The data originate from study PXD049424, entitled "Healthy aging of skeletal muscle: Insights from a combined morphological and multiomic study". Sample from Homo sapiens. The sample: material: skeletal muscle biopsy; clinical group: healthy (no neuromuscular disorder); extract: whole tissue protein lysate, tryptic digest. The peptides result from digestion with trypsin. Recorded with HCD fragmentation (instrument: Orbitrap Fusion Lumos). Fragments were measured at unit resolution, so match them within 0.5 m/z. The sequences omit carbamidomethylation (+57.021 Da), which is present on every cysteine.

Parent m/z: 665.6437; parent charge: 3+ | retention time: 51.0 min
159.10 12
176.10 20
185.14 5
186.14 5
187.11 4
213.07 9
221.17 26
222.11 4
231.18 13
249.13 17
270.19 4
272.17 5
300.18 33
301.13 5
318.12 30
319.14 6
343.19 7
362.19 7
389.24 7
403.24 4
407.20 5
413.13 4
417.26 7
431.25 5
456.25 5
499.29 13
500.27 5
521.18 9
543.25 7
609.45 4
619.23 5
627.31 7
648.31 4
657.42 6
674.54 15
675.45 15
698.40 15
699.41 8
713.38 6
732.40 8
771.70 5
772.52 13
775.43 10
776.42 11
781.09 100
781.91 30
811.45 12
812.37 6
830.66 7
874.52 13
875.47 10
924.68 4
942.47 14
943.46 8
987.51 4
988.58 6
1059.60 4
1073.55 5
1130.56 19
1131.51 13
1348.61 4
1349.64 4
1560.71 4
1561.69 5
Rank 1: FTSVPDSM(+15.99)GM(+15.99)VLAQHNTK (0.90)
Chemical formula: C84H135N23O29S2
Mass error: -7.2 ppm
Explained intensity: 50%
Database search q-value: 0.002
Protein's organism: Homo sapiens
Residues whose order the peaks leave open: S7-M10, N16-K18
Fragment ions: y3 (362.19) | y4 (499.29) | y5 (627.31) | y6 (698.40) | y7 (811.45) | y12 (1348.61) | y12^2 (674.54) | y13^2 (732.40) | y14 (1560.71) | y14^2 (781.09) | y14^3 (521.18) | y15^2 (830.66) | y17^2 (924.68) | b2 (249.13) | b10^2 (543.25) | y5-18 (609.45) | b3-18 (318.12) | b4-18 (417.26) | a2 (221.17) | a4 (407.20) | y2-17 or b2-18 (231.18) | y4 iso1 (500.27) | y6 iso1 (699.41) | y7 iso1 (812.37) | y12 iso1 (1349.64) | y14 iso1 (1561.69)